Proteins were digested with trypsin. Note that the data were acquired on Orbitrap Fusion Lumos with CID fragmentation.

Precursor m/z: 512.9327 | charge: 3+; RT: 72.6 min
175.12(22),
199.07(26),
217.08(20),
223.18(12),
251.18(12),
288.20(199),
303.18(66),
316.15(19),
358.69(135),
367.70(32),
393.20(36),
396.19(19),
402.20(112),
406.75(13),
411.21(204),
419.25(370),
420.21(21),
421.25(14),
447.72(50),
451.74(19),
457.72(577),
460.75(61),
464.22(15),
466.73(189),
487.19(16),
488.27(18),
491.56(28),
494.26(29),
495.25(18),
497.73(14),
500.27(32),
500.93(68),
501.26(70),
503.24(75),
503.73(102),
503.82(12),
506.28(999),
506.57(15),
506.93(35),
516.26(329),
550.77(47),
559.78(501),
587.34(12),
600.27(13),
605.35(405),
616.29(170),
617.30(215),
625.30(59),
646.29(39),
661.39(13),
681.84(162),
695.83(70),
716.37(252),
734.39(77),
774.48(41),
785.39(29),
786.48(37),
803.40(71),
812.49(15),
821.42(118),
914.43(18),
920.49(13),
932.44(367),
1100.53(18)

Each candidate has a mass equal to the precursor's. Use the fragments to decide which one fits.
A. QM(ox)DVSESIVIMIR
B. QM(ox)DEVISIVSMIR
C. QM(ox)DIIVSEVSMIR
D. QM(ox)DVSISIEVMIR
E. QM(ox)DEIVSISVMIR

Option C. Looking at matched b and y ions, we get 3 for A, 7 for B, 16 for C, 3 for D and 6 for E.

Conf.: almost certain, 99%
Peak identities: y1 at 175.12, y2 at 288.20, y3 at 419.25, y4 at 506.28, y5 at 605.35, y5 2+ at 303.18, y6 at 734.39, y6 2+ at 367.70, y7 at 821.42, y7 2+ at 411.21, y8 at 920.49, y8 2+ at 460.75, b5 at 617.30, b6 at 716.37, b7 at 803.40, b8 at 932.44, y4-H2O at 488.27, y5-H2O at 587.34, y7-H2O 2+ at 402.20, y8-H2O 2+ at 451.74, b4-NH3 at 487.19, b5-NH3 at 600.27, b7-H2O at 785.39, b8-H2O at 914.43, b10-H2O at 1100.53, parent-H2O 3+ at 506.93, internal SE-H2O at 199.07, internal SE at 217.08, internal VSE at 316.15